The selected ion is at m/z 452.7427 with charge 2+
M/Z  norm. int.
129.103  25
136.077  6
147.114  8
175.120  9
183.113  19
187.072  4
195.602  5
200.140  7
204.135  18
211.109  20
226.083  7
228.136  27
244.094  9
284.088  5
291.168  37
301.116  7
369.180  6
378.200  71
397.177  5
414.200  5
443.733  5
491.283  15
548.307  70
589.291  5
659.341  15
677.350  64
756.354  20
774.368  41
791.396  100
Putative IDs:
1) INEGLSSGK (0.99)
Chemical formula: C37H65N11O15; Calculated monoisotopic mass: 903.4662 Da; Mass error: +5.2 ppm; Intensity explained: 88%; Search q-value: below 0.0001
Peak assignments:
| m/z | ion |
|---|---|
| 129.103 | y_1-H2O |
| 147.114 | y_1 |
| 187.072 | internal EG |
| 200.140 | a_2 |
| 204.135 | y_2 |
| 211.109 | b_2-NH3 |
| 226.083 | internal NE-H2O |
| 228.136 | b_2 |
| 244.094 | internal NE |
| 291.168 | y_3 |
| 301.116 | internal NEG |
| 378.200 | y_4 |
| 397.177 | b_4-NH3 |
| 414.200 | b_4 |
| 443.733 | prec-H2O^2 |
| 491.283 | y_5 |
| 548.307 | y_6 |
| 659.341 | y_7-H2O |
| 677.350 | y_7 |
| 774.368 | y_8-NH3 |
| 791.396 | y_8 |

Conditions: Sample from Arabidopsis thaliana. Experimental condition: strain: Col-0; genotype: wild type; material: seedlings (cotyledons); treatment: lincomycin; time: 6 days after sowing; extract: soluble protein fraction. The peptides result from digestion with trypsin. The spectra were recorded on Q Exactive.